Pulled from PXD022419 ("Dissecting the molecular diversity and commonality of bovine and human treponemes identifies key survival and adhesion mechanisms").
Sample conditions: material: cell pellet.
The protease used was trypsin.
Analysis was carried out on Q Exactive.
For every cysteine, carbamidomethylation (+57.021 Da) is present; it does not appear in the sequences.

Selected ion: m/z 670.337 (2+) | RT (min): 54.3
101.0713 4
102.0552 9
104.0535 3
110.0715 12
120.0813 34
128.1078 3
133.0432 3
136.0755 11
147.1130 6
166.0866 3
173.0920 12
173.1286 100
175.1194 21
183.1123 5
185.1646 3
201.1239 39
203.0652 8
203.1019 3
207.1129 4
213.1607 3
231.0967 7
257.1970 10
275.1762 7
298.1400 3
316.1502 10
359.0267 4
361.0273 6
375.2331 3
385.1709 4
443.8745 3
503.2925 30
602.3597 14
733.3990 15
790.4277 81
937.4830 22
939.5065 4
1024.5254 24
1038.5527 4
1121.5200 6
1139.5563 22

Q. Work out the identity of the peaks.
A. 175.1194 (y1), 375.2331 (y3), 503.2925 (y5), 602.3597 (y6), 733.3990 (y7), 790.4277 (y8), 937.4830 (y9), 1024.5254 (y10), 1139.5563 (y11), 201.1239 (b2), 316.1502 (b3), 1121.5200 (y11-H2O), 183.1123 (b2-H2O), 298.1400 (b3-H2O), 385.1709 (b4-H2O), 173.1286 (a2), 173.0920 (AT internal), 203.0652 (DS internal), 104.0535 (imm M), 120.0813 (imm F)

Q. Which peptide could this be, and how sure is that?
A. SLDSFGMVGATVR
Confidence: 0.99
Competing matches: none found

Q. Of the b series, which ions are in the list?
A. b2 and b3.